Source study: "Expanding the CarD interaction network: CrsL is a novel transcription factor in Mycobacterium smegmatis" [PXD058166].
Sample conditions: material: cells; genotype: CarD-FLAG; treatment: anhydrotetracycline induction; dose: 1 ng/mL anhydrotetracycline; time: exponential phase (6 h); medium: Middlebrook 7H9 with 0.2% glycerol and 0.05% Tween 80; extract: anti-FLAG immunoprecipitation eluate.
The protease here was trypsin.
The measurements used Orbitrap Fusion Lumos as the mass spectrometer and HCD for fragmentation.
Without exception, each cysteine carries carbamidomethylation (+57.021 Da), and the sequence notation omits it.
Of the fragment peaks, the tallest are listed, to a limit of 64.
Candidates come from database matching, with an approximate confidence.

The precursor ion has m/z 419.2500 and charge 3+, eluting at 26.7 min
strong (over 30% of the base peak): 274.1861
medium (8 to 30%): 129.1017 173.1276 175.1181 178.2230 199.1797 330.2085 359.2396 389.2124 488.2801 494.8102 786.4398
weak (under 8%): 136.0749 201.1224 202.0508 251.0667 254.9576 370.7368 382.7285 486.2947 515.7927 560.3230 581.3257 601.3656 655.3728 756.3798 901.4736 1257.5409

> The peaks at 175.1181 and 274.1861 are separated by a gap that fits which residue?
The spacing comes out at 99.0680. That corresponds to valine (V), residue mass 99.0684.

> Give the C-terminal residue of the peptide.
The residue is arginine (R).

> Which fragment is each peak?
y1	175.1181
y2	274.1861
y3	389.2124
y4	488.2801
y5	601.3656
y7	786.4398
y8	901.4736
b6	655.3728
a2	199.1797

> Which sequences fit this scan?
LLKDGQIVDVR (firm, 99%)

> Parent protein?
Glucose-methanol-choline oxidoreductase:FAD dependentoxidoreductase:GMC oxidoreductase (MSMEI_3295, I7FM11), residues 255 to 265.

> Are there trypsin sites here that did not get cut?
1 altogether: after K3.

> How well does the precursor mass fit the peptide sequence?
m/z (calc) = 419.2505; error = -1.1 ppm.

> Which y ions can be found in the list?
y1, y2, y3, y4, y5, y7 and y8.